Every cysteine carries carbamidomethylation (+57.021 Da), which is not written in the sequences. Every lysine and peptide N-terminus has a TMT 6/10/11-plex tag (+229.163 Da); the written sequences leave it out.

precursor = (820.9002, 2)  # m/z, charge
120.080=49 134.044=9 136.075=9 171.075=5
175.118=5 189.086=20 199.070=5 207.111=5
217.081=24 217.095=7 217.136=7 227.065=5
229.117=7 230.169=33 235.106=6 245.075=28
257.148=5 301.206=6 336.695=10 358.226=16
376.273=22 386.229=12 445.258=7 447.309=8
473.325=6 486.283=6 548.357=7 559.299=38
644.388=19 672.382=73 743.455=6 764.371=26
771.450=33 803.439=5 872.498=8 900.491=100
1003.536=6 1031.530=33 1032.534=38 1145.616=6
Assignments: y(1) at 134.044; b(1) at 358.226; b(2) at 445.258; b(3) at 559.299; b(4) at 672.382; b(5) at 771.450; b(6) at 900.491; b(7) at 1031.530; y(2)-H2O at 245.075; a(4) at 644.388; a(5) at 743.455; a(6) at 872.498; a(7) at 1003.536; internal-SE-CO at 189.086; internal-SE-H2O at 199.070; internal-FS-CO at 207.111; internal-SE at 217.081; internal-FS-H2O at 217.095; internal-VE at 229.117; internal-FS at 235.106; immonium F at 120.080; whole tag at 230.169; b(7) 13C at 1032.534
Rank 1: QSNLVEMIFSED
Confidence in the match: very strong
Mass error: -6.6 ppm
Explained intensity: 79%
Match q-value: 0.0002

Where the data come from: They suggest casein labelled with tandem mass tags (TMT) and measured in four runs, possibly as a method or standard test. The protease used was trypsin. Fragmented by HCD.